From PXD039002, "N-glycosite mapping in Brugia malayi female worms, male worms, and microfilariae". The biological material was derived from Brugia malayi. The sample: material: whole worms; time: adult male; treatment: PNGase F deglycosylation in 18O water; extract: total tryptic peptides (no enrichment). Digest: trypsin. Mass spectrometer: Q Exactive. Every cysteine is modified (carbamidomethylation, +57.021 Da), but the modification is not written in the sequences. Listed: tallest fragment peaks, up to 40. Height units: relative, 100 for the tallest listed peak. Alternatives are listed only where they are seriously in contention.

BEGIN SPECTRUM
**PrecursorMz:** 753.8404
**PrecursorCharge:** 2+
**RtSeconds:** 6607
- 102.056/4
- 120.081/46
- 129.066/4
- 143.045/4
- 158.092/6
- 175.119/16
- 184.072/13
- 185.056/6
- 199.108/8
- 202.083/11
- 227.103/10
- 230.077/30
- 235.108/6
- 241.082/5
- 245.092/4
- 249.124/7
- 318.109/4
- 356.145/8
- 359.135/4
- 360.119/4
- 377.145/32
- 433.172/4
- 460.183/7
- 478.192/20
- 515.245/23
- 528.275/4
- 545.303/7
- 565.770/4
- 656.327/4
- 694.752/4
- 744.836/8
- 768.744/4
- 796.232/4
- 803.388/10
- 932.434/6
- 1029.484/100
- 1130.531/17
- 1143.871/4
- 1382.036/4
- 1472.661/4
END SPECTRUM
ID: NDFTPEEEEQIR (0.99)
Mods: none
Elemental formula: C63H95N17O26
Monoisotopic mass: 1505.6634 Da
Precursor error: +1.9 ppm
Bonds covered: 7 of 11
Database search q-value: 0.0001
Measured neutral mass: 1505.666 Da
Identified fragments: y1+ (175.119); y4+ (545.303); y6+ (803.388); y7+ (932.434); y8+ (1029.484); y8++ (515.245); y9+ (1130.531); y9++ (565.770); b2+ (230.077); b3+ (377.145); b4+ (478.192); y1-NH3+ (158.092); y4-NH3+ (528.275); b3-H2O+ (359.135); b3-NH3+ (360.119); b4-H2O+ (460.183); a2+ (202.083); precursor-H2O++ (744.836); internal TP (199.108); internal PE (227.103); internal FT (249.124); internal PEE (356.145); imm. E (102.056); imm. F (120.081)